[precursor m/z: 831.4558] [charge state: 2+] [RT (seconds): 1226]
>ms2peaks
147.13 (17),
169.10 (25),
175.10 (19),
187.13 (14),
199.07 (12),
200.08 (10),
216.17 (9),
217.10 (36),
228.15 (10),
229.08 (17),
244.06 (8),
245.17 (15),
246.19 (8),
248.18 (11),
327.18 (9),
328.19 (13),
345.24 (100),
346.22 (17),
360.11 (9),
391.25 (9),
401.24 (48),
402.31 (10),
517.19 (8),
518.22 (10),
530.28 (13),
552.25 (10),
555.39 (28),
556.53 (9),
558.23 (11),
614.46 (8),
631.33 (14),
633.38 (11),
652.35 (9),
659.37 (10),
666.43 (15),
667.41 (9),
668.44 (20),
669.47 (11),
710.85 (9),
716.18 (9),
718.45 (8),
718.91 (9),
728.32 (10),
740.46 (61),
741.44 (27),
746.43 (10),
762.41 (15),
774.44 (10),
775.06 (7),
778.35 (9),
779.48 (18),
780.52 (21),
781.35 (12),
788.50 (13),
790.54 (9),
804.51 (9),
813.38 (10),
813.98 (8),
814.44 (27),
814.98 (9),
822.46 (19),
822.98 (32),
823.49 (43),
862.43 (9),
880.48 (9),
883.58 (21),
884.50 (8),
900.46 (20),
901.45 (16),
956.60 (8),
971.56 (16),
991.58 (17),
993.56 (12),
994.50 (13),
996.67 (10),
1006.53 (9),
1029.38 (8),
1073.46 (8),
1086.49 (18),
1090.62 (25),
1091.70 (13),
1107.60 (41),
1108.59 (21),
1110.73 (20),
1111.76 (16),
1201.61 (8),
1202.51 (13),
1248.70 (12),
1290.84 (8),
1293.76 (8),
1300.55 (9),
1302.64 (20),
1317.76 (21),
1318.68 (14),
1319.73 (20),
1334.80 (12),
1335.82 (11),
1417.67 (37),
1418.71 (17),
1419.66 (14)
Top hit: NGGVSHNLTLNPLPTK
Conf.: 0.99
Modified residues: none; Chemical formula: C72H120N22O23; Monoisotopic mass: 1660.8897 Da; Matched intensity: 35%; Cleavages seen: 12 of 15; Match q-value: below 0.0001; Protein: Histidine kinase (Nmar_0656, A9A3C3); Residues: 84-99; Protein's organism: Nitrosopumilus maritimus
Matched peaks:
- y1, 147.13
- b3, 229.08
- y2, 248.18
- b4, 328.19
- y3, 345.24
- b6, 552.25
- y5, 555.39
- y5 isotope, 556.53
- b7, 666.43
- y6, 669.47
- b8-NH3, 762.41
- y15++, 774.44
- b8, 779.48
- precursor-H2O++, 822.46
- b9-H2O, 862.43
- b9, 880.48
- y8, 883.58
- y8 isotope, 884.50
- b10, 993.56
- y9, 996.67
- b11-NH3, 1090.62
- b11-NH3 isotope, 1091.70
- b11, 1107.60
- b11 isotope, 1108.59
- y10, 1110.73
- y10 isotope, 1111.76
- b13, 1317.76
- b13 isotope, 1318.68
- y12, 1334.80
- y12 isotope, 1335.82

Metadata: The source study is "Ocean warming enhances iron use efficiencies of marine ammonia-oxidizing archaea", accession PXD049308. Species: Nitrosopumilus maritimus SCM1. Sample conditions: strain: SCM1; material: whole cells; medium: trace metal clean medium with 1 mM ammonia. Peptides were generated by digestion with trypsin. The instrument was Orbitrap Fusion. Fragments were measured at unit resolution, so match them within 0.5 m/z.